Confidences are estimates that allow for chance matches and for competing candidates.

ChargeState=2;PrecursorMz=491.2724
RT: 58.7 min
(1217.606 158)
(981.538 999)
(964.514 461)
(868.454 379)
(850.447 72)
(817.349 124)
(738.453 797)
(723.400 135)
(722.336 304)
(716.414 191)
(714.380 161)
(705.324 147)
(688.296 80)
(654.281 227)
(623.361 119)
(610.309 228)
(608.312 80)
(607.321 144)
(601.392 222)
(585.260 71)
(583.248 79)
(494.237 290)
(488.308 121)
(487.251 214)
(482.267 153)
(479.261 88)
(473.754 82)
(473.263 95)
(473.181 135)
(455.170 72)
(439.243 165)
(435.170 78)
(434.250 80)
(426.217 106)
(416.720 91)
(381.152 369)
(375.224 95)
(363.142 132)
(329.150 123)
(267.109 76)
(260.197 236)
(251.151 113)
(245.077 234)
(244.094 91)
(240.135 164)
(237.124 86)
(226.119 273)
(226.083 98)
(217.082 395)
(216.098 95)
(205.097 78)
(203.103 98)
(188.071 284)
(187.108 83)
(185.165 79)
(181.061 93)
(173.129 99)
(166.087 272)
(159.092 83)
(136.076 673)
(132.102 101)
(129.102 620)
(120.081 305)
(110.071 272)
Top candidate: NEHLLDKL (99%)
Monoisotopic mass: 980.5291 Da | Precursor mass error: +1.2 ppm | Share of listed intensity explained: 37% | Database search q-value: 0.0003 | Species: Homo sapiens | Neutral mass: 980.530 Da | Order taken from the database: none
Peak identities:
(1217.606 158) "?"
(981.538 999) "precursor"
(964.514 461) "?"
(868.454 379) "?"
(850.447 72) "b7"
(817.349 124) "?"
(738.453 797) "y6"
(723.400 135) "?"
(722.336 304) "?"
(716.414 191) "?"
(714.380 161) "?"
(705.324 147) "b6-NH3"
(688.296 80) "?"
(654.281 227) "?"
(623.361 119) "?"
(610.309 228) "?"
(608.312 80) "?"
(607.321 144) "b5"
(601.392 222) "y5"
(585.260 71) "?"
(583.248 79) "?"
(494.237 290) "b4"
(488.308 121) "y4"
(487.251 214) "?"
(482.267 153) "precursor-H2O²⁺"
(479.261 88) "internal HLLD"
(473.754 82) "?"
(473.263 95) "?"
(473.181 135) "?"
(455.170 72) "?"
(439.243 165) "?"
(435.170 78) "?"
(434.250 80) "y7²⁺"
(426.217 106) "?"
(416.720 91) "b7-H2O²⁺"
(381.152 369) "b3"
(375.224 95) "y3"
(363.142 132) "b3-H2O"
(329.150 123) "?"
(267.109 76) "?"
(260.197 236) "y2"
(251.151 113) "?"
(245.077 234) "?"
(244.094 91) "b2"
(240.135 164) "?"
(237.124 86) "?"
(226.119 273) "?"
(226.083 98) "b2-H2O"
(217.082 395) "?"
(216.098 95) "a2"
(205.097 78) "?"
(203.103 98) "?"
(188.071 284) "?"
(187.108 83) "?"
(185.165 79) "?"
(181.061 93) "?"
(173.129 99) "?"
(166.087 272) "?"
(159.092 83) "?"
(136.076 673) "?"
(132.102 101) "y1"
(129.102 620) "?"
(120.081 305) "?"
(110.071 272) "H immonium"

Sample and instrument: Material from Homo sapiens was analysed. Experimental condition: material: primary tumor tissue (large intestine); clinical group: colorectal adenocarcinoma; extract: HLA class I peptides (W6/32 immunoprecipitation). Enzyme: none (no digestion step). Recorded on Orbitrap Ascend.